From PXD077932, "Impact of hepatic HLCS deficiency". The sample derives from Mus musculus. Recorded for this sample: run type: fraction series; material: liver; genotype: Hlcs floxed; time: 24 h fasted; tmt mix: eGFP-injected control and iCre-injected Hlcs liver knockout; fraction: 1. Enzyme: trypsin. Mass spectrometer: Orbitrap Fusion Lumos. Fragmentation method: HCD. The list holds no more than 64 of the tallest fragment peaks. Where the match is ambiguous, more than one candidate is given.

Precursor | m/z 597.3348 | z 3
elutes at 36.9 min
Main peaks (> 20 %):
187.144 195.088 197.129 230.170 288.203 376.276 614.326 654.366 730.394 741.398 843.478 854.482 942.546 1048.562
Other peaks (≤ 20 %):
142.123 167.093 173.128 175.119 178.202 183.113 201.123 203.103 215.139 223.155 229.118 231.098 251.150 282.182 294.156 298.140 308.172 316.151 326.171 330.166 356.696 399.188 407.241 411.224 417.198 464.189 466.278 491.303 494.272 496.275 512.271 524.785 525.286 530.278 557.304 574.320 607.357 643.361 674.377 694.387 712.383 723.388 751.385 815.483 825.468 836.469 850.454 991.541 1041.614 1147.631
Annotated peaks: 167.093 = int GH-CO, 173.128 = int SL-CO, 183.113 = int SL-H2O, 187.144 = a2, 195.088 = int GH, 197.129 = b2-H2O, 201.123 = int SL, 203.103 = int TE-CO, 215.139 = b2, 223.155 = int HL-CO, 229.118 = int EV, 230.170 = tag ion, 231.098 = int TE, 251.150 = int HL, 294.156 = int VGH, 298.140 = int EVS-H2O, 308.172 = int GHL, 316.151 = int EVS, 326.171 = b3-H2O, 330.166 = int TEV, 376.276 = y1, 407.241 = int LVGH, 417.198 = int TEVS, 491.303 = y2, 496.275 = y6^2+, 512.271 = b5-H2O, 524.785 = y7^2+, 525.286 = y7^2+ iso1, 530.278 = b5, 574.320 = y8^2+, 643.361 = b6, 654.366 = y3, 674.377 = y10^2+, 723.388 = y4-H2O, 741.398 = y4, 836.469 = y5-H2O, 854.482 = y5, 991.541 = y6, 1048.562 = y7, 1147.631 = y8
Sequences that fit: {"ITEVSLVGHLSYDK(tmt)": "99%"}
Formula: C78[13C]4H133N18[15N]O25 | Calculated monoisotopic mass: 1788.9825 Da | Precursor mass error: +0.1 ppm | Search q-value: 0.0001 | Protein: Apolipoprotein B-100 (Apob, E9Q414) | Organism: Mus musculus | Precursor neutral mass: 1788.983 Da | Order not shown by the fragments: I1-T2, E3-V4